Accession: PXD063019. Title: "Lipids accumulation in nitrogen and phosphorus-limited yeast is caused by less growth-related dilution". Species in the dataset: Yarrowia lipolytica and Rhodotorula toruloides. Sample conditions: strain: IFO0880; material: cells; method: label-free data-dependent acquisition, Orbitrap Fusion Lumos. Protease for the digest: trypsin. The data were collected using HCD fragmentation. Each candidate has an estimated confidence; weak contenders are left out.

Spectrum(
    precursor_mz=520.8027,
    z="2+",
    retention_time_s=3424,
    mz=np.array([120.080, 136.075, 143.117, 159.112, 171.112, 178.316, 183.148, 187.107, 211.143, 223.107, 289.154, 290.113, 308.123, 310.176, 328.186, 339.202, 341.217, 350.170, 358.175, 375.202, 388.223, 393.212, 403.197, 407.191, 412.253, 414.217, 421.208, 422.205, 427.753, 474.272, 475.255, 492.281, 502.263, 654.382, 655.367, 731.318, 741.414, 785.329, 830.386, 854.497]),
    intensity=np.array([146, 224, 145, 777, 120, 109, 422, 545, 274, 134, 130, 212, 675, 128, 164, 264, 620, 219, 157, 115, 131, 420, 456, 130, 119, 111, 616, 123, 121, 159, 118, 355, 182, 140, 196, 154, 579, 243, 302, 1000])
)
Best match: SVLSELAPPK
Confidence: 0.99
Modified residues: none | Elemental formula: C47H81N11O15 | Calculated mass: 1039.5914 Da | Explained intensity: 35% | Bond coverage: 5 of 9 | Source protein: Uncharacterized protein (FGENESH: predicted gene_4.103, A0A0K3CH04) | Residues: 208-217 | Taxon: Rhodotorula toruloides | Order not shown by the fragments: S1-V2, E5-L6, P8-K10
Fragment annotation:
a2	159.112
b2	187.107
y3	341.217
y4	412.253
y8 2+	427.753
y6	654.382
y7	741.414
y8	854.497